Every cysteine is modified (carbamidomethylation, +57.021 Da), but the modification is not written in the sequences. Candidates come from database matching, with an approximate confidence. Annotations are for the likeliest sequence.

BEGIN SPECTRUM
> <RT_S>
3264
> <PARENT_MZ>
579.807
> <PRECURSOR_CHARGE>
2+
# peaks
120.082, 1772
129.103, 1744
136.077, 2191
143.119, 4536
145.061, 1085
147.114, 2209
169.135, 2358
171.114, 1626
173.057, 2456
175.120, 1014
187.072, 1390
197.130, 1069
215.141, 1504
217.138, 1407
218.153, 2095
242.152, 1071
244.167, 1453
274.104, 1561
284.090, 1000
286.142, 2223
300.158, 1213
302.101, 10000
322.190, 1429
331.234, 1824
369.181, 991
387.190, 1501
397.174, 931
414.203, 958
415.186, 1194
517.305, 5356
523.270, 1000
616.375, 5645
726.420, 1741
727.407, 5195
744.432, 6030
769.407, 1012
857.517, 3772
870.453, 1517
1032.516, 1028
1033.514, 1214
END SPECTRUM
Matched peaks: {"129.103": "y1-H2O", "145.061": "a2", "147.114": "y1", "173.057": "b2", "187.072": "internal GE", "218.153": "y2", "242.152": "internal IQ", "274.104": "a3", "284.090": "b3-H2O", "286.142": "internal VGE", "300.158": "internal GEI", "302.101": "b3", "331.234": "y3", "387.190": "a4", "397.174": "b4-H2O", "414.203": "internal QVGE", "415.186": "b4", "517.305": "y5", "616.375": "y6", "726.420": "y7-H2O", "727.407": "y7-NH3", "744.432": "y7", "857.517": "y8"}
Sequences that fit: {"N(+0.98)GEIQVGEIAK": "98%"}
PTMs: deamidation on N1
Elemental formula: C49H83N13O19
Intensity explained: 70%
Cleavages seen: 8 of 10
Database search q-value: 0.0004
Precursor neutral mass: 1157.599 Da
Order not shown by the fragments: N1-G2, G7-E8

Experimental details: Digest: trypsin. The spectra come from Orbitrap Fusion Lumos, and fragmentation was by HCD.